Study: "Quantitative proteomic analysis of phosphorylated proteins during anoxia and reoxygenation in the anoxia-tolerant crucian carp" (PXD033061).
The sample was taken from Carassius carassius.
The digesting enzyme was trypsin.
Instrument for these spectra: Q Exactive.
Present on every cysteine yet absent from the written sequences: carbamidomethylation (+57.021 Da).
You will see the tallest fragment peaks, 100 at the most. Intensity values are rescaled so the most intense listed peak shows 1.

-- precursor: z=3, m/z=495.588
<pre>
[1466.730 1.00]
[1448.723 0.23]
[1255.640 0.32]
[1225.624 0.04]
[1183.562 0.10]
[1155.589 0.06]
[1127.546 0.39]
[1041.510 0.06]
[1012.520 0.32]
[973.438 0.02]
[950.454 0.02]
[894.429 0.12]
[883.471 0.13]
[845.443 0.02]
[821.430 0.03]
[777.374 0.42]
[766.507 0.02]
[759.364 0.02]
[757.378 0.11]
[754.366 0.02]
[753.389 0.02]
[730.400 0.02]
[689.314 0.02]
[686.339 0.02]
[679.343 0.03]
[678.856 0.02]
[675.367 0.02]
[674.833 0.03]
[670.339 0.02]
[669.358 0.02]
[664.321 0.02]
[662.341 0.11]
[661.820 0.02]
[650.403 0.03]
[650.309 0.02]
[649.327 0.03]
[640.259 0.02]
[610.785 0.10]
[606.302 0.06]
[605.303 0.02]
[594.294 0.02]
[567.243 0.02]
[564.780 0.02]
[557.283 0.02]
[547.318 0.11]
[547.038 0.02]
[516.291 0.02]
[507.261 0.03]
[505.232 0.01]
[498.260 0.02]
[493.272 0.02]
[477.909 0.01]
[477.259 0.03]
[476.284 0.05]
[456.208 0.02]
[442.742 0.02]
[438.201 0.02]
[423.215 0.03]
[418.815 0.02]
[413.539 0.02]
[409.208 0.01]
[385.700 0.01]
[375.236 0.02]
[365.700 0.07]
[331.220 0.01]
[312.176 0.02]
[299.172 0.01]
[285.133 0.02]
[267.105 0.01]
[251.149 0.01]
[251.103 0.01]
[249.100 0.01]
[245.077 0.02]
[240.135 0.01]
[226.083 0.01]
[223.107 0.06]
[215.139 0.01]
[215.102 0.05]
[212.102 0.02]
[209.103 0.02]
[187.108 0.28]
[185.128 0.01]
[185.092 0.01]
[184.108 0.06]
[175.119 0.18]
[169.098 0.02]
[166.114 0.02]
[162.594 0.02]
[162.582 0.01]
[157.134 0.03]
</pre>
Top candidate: QTKDELFEYRR, probability 0.99
PTMs: none; Chemical formula: C65H101N19O21; Monoisotopic mass: 1483.7419 Da; Intensity explained: 28%; Bonds covered: 8 of 10; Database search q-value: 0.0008
Ions assigned:
y2^2: 166.11
y1: 175.12
b2-H2O: 212.10
y2: 331.22
y5^2: 385.70
b4-NH3: 456.21
y3-NH3: 477.26
internal DELF: 505.23
y4-NH3: 606.30
y10-NH3^2: 670.34
y10^2: 678.86
y6: 883.47
y7: 1012.52
y8: 1127.55
y9: 1255.64